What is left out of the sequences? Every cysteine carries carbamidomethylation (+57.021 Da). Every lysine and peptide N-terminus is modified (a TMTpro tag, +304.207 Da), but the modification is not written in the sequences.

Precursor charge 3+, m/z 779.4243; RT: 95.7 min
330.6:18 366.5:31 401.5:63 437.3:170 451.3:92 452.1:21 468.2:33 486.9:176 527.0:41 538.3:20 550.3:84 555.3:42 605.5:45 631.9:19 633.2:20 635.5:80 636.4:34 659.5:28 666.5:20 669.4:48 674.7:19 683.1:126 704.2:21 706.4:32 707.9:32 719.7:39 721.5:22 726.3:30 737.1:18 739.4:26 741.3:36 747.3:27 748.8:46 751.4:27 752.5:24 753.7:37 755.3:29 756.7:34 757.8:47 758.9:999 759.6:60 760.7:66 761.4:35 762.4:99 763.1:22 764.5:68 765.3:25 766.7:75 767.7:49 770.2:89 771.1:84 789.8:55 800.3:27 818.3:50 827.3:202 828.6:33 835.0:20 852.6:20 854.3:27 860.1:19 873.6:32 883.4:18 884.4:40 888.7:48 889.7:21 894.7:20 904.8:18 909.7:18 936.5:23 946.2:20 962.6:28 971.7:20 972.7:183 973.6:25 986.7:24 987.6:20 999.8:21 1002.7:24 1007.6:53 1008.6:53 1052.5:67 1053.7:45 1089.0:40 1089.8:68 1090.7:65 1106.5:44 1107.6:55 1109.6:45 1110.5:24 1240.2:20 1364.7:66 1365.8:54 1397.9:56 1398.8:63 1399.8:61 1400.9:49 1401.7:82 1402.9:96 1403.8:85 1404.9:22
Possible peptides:
* AAAAAAAAVPSAGPAGPAPTSAAGR - fairly confident
Mods: only the fixed ones
Formula: C94[13C]7H167N29[15N]2O32
Precursor error: -2.5 ppm
Share of listed intensity explained: 41%
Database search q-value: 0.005
Precursor neutral mass: 2335.251 Da
What each peak is: 437.3 b8^2 | 486.9 b9^2 | 555.3 y13^2 | 659.5 y7 | 683.1 y16^2 | 758.9 y18-18^2 | 827.3 y9 | 873.6 b8 | 884.4 y10 | 972.7 b9 | 973.6 b9 M+1 | 1052.5 y12 | 1053.7 y12 M+1 | 1109.6 y13 | 1110.5 y13 M+1 | 1364.7 y16 | 1365.8 y16 M+1

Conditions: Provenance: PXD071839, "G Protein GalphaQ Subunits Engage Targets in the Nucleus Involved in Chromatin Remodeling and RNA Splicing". The sample analysed here came from Homo sapiens. Recorded for this sample: strain: HEK293A; material: cells; extract: streptavidin pulldown of biotinylated proteins; multiplexed conditions: Galphaq(Q209L)-TurboID, Galphaq(wild type)-TurboID, TurboID-CaaX control. The sample was digested using trypsin. The mass spectrometer used was Orbitrap Fusion, with CID as the fragmentation method. The fragment scans are low resolution (about ±0.5 m/z).